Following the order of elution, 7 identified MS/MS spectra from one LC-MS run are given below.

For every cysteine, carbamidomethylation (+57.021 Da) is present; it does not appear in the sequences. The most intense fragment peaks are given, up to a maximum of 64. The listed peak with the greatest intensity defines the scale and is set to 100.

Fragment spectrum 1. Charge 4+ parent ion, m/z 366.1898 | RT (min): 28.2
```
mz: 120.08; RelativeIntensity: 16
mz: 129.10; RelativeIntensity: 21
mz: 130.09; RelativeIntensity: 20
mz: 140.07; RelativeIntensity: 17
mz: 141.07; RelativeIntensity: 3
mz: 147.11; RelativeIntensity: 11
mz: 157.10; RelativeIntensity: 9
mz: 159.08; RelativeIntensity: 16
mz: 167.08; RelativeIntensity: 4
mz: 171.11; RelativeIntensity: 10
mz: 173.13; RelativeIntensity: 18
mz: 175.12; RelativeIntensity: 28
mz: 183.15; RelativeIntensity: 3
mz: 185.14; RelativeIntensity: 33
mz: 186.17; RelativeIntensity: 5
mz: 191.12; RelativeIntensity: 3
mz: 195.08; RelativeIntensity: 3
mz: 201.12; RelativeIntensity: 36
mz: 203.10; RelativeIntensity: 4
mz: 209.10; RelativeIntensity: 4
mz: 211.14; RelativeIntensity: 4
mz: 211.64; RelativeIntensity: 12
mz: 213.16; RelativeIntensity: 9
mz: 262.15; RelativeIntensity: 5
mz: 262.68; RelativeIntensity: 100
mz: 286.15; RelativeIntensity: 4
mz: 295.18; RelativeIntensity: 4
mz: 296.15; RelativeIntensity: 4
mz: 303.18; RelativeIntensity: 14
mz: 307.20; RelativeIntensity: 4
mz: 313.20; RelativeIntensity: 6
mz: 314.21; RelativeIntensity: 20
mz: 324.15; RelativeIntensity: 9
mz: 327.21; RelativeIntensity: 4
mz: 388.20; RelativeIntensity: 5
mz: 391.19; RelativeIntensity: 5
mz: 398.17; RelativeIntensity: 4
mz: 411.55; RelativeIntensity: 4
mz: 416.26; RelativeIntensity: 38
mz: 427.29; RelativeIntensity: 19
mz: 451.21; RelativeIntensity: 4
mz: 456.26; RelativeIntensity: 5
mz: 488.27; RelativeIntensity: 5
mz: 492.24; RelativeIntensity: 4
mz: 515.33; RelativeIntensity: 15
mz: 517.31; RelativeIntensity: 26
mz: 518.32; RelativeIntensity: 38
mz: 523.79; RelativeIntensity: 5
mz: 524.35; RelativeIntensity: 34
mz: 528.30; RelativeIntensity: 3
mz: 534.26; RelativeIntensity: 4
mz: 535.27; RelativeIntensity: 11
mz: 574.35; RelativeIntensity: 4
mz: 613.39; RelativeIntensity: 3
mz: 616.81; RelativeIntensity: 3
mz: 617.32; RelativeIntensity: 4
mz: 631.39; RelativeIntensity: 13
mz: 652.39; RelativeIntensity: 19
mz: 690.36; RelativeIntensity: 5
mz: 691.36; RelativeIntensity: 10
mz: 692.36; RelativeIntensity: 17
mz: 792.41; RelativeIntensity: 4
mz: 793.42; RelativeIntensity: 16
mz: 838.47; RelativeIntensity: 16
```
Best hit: QTGEAHWHVLQR (almost certain)
Mass error: +1.9 ppm | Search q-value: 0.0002 | Order not shown by the fragments: Q1-T2, G3-E4
Peak assignments: 416.26 -> y3, 175.12 -> y1, 652.39 -> y5, 838.47 -> y6, 515.33 -> y4, 303.18 -> y2, 488.27 -> y7^2+, 523.79 -> y8^2+, 286.15 -> y2-NH3, 411.55 -> y10^3+, 398.17 -> b4-H2O, 617.32 -> y10^2+ isotope, 616.81 -> y10^2+

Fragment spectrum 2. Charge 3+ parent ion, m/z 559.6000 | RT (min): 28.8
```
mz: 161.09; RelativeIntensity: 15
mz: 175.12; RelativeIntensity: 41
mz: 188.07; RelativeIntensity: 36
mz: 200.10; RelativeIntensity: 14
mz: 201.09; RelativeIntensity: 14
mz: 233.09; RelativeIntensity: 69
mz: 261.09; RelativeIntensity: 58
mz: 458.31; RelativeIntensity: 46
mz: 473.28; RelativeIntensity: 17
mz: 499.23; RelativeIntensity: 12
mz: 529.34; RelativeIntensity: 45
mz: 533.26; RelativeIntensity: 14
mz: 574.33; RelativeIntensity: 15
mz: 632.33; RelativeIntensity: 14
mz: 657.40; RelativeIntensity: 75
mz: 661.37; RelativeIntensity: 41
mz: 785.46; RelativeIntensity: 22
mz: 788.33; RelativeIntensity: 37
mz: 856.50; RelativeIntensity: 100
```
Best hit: (-17.03)-QHHISSDPMSTGAAVR (highly likely)
Mass error: +2.7 ppm | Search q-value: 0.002 | Order not shown by the fragments: Q1-I4, S5-D7, P8-M9, G12-V15
Peak assignments: 175.12 -> y1, 661.37 -> y7, 788.33 -> b7, 473.28 -> y5, 574.33 -> y6, 200.10 -> int. GAA, 499.23 -> b4
Apparently also in the isolation window: MEAQQAALVR (2+), giving 261.09 -> b2, 458.31 -> y4, 529.34 -> y5, 657.40 -> y6, 785.46 -> y7, 856.50 -> y8

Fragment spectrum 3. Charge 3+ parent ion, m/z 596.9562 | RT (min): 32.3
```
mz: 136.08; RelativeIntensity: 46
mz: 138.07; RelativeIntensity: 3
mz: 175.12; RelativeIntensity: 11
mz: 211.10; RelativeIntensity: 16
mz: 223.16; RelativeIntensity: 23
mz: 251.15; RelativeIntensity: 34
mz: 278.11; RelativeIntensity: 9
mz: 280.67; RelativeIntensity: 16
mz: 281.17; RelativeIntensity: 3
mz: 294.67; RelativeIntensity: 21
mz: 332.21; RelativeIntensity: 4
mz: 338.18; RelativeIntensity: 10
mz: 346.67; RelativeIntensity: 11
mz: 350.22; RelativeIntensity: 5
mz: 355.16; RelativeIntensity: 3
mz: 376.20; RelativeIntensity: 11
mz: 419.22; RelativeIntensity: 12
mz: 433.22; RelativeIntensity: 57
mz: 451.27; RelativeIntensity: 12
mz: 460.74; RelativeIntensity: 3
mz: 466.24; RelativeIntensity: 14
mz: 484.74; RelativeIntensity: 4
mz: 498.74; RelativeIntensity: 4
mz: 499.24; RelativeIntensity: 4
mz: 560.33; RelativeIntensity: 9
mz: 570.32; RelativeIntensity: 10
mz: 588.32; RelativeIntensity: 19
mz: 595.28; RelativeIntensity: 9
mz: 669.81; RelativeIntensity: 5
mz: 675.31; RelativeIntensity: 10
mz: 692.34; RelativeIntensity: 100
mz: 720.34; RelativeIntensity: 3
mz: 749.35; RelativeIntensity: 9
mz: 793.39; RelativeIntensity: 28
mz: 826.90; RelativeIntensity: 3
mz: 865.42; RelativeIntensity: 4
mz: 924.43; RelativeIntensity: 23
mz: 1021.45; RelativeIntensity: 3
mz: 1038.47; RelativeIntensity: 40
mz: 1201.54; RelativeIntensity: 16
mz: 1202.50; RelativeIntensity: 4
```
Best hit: HLVTHYNMTPEQYR (almost certain)
Mass error: +3.0 ppm | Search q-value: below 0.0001 | Order not shown by the fragments: H1-L2
Peak assignments: 692.34 -> y5, 433.22 -> b7^2+, 136.08 -> imm Y, 1038.47 -> y8, 251.15 -> b2, 793.39 -> y6, 924.43 -> y7, 223.16 -> a2, 294.67 -> b5^2+, 588.32 -> b5, 1201.54 -> y9, 466.24 -> y3, 451.27 -> b4, 346.67 -> y5^2+, 175.12 -> y1, 376.20 -> b6^2+, 675.31 -> y5-NH3, 570.32 -> b5-H2O, 338.18 -> y2, 595.28 -> y4, 278.11 -> int. YN, 560.33 -> a5, 350.22 -> b3, 332.21 -> b3-H2O, 499.24 -> b8^2+ isotope, 498.74 -> b8^2+, 1021.45 -> y8-NH3, 355.16 -> int. PEQ

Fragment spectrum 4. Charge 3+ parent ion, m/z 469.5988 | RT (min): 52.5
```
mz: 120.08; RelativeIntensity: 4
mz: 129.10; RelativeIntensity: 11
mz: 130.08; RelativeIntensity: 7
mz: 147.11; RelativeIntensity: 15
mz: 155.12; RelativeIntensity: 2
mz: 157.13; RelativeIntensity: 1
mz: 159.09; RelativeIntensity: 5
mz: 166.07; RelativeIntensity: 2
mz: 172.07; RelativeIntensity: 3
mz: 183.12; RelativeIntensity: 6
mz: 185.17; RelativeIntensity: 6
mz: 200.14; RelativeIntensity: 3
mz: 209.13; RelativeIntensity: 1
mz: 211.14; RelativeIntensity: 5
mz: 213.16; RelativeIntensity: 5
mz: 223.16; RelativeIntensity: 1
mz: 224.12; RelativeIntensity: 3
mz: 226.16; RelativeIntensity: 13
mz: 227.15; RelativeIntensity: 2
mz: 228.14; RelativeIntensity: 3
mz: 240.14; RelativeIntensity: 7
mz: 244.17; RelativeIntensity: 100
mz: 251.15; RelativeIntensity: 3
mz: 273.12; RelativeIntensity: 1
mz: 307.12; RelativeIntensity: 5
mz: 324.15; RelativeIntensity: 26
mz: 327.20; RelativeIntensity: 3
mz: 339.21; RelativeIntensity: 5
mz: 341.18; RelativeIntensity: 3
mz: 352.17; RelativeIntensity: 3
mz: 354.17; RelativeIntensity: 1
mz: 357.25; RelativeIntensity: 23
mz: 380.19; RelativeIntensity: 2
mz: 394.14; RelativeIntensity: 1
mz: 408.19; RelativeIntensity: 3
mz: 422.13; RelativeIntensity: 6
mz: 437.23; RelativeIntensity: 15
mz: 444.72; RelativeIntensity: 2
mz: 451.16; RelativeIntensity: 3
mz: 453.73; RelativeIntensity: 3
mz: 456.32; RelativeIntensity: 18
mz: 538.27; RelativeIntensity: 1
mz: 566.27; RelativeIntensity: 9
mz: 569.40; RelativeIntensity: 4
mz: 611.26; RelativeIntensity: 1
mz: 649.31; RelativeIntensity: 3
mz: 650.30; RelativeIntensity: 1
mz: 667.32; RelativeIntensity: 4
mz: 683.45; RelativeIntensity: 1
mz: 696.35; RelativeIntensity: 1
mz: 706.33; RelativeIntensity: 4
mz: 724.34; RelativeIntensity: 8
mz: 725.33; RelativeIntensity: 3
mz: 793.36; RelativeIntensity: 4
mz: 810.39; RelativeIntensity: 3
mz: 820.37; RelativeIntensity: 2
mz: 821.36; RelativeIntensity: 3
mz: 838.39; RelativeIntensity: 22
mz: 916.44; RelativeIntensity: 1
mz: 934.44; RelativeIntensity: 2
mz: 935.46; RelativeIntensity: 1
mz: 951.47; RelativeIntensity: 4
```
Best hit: WHIETGNIVIPK (almost certain)
Mass error: +2.0 ppm | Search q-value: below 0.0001 | Order not shown by the fragments: W1-I3
Peak assignments: 244.17 -> y2, 357.25 -> y3, 838.39 -> b7, 456.32 -> y4, 437.23 -> b3, 147.11 -> y1, 226.16 -> y2-H2O, 129.10 -> y1-H2O, 566.27 -> b4, 724.34 -> b6, 130.08 -> y1-NH3, 185.17 -> int. IV-CO, 211.14 -> int. IP, 213.16 -> int. IV, 667.32 -> b5, 951.47 -> b8, 706.33 -> b6-H2O, 569.40 -> y5, 821.36 -> b7-NH3, 172.07 -> int. GN, 200.14 -> int. NI-CO, 649.31 -> b5-H2O, 327.20 -> int. NIV, 810.39 -> a7, 251.15 -> int. HI, 228.14 -> int. NI, 934.44 -> b8-NH3, 380.19 -> int. HIE, 820.37 -> b7-H2O, 683.45 -> y6, 273.12 -> int. TGN, 223.16 -> int. HI-CO

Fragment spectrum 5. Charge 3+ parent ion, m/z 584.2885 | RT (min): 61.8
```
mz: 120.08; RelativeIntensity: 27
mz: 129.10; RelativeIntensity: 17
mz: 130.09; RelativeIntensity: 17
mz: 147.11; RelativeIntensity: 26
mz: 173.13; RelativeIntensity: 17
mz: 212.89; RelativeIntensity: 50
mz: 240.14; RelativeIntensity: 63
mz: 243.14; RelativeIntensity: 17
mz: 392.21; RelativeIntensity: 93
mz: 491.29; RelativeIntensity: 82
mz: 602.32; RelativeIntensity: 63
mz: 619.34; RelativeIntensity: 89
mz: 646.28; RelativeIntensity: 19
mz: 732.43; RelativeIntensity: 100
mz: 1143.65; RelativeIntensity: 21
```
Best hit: GSLEQMMNQLQVSGTK (highly likely)
Mass error: +2.7 ppm | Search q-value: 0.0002 | Order not shown by the fragments: G1-M6, M7-Q9, S13-T15
Peak assignments: 732.43 -> y7, 392.21 -> y4, 619.34 -> y6, 491.29 -> y5, 602.32 -> y6-NH3, 240.14 -> b3-H2O, 147.11 -> y1, 646.28 -> b6, 130.09 -> y1-NH3, 243.14 -> int. LE, 129.10 -> y1-H2O

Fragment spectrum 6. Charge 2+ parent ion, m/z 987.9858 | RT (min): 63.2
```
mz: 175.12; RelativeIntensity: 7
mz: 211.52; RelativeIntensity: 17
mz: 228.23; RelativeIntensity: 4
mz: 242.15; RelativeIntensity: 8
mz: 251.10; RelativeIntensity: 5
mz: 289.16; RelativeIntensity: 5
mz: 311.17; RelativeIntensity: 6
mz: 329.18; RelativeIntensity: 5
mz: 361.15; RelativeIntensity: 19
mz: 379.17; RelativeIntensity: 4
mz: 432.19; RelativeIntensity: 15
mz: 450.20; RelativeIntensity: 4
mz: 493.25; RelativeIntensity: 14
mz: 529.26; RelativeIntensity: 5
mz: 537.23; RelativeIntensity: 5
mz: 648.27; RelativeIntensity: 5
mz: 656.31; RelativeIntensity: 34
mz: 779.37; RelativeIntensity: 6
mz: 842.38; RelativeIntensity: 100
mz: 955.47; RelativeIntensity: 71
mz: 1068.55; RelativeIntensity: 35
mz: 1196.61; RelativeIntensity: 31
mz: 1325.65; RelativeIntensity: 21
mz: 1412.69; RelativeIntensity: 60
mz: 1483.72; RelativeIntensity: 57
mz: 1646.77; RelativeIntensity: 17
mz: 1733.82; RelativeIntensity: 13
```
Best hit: GAISYASEQIIGEYGFNR (almost certain)
Mass error: +4.4 ppm | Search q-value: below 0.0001 | Order not shown by the fragments: G1-I3, G12-E13, G15-F16
Peak assignments: 842.38 -> y7, 955.47 -> y8, 1412.69 -> y12, 1483.72 -> y13, 1068.55 -> y9, 656.31 -> y5, 1196.61 -> y10, 1325.65 -> y11, 1646.77 -> y14, 493.25 -> y4, 1733.82 -> y15, 242.15 -> b3, 175.12 -> y1, 779.37 -> b8, 311.17 -> b4-H2O, 251.10 -> int. SY, 289.16 -> y2, 329.18 -> b4

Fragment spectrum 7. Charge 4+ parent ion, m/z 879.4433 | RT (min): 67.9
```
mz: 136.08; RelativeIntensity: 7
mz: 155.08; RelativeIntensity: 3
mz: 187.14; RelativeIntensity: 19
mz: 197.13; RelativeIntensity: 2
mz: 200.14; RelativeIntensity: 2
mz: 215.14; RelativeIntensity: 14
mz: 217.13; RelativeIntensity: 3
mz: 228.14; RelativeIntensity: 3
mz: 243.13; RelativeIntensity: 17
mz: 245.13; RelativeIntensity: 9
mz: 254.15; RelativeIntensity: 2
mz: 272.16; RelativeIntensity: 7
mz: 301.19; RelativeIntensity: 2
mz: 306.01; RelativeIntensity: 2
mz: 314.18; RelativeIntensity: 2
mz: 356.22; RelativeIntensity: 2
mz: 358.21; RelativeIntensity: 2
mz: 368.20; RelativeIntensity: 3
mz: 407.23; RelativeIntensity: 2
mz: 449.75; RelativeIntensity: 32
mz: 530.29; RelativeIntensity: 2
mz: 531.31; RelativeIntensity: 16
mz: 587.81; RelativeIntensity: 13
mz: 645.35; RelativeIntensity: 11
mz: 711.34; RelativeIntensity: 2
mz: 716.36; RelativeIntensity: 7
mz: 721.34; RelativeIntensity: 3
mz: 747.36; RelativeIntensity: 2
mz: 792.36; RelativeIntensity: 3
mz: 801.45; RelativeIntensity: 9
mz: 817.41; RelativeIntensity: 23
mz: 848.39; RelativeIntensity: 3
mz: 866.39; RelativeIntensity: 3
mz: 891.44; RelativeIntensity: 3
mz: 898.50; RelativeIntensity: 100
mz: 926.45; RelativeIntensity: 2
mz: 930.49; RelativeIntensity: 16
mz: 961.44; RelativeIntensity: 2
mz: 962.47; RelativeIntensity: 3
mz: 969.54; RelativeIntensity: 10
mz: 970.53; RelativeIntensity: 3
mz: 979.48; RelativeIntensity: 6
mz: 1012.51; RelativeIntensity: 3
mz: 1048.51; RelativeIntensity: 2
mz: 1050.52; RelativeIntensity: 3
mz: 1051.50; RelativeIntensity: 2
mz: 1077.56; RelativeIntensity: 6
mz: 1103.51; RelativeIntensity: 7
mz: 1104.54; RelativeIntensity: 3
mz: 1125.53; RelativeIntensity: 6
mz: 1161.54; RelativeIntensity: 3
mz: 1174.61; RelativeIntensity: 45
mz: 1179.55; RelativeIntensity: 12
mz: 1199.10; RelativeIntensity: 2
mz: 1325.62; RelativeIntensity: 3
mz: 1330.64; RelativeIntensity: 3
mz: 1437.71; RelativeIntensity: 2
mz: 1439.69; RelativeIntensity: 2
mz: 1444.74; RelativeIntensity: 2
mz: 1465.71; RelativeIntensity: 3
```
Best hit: TLGYSESQIAEIEAYAVGHGNLNQAPGVNPSSLK (highly likely)
Mass error: +1.8 ppm | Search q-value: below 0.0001 | Order not shown by the fragments: T1-L2, Y4-Q8, I12-Y15, A16-Q24, G27-V28, P30-K34
Peak assignments: 898.50 -> y9, 449.75 -> y9^2+, 187.14 -> a2, 243.13 -> int. EI, 930.49 -> y19^2+, 531.31 -> y5, 215.14 -> b2, 1179.55 -> b11, 645.35 -> y6, 969.54 -> y10, 801.45 -> y8, 136.08 -> imm Y, 272.16 -> b3, 979.48 -> b9, 1050.52 -> b10, 228.14 -> int. NL, 1161.54 -> b11-H2O, 155.08 -> int. PG, 848.39 -> b8-H2O, 368.20 -> int. PGVN, 866.39 -> b8, 200.14 -> int. NL-CO, 254.15 -> b3-H2O, 314.18 -> y6-H2O^2+, 197.13 -> b2-H2O

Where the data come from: Biological source: Brucella abortus. Brucella abortus was exposed for 3 h to seven single stresses (serum, nutrient starvation, acid/heat/salt/osmotic, peroxide/nitric oxide, oxygen deficiency, iron limitation, polymyxin B) and a combined multi-stress, then compared with a control grown in tryptic soy broth. Label-free proteomics quantified the proteome changes, with two biological and two technical replicates per condition. Cells were washed, sonicated in lysis buffer, then proteins were reduced, alkylated and trypsin-digested in solution. Nano-LC C18, 195 min gradient, Q Exactive HF, data-dependent top-15 HCD, label-free quantification with Proteome Discoverer/SEQUEST. Proteins were cut into peptides with trypsin.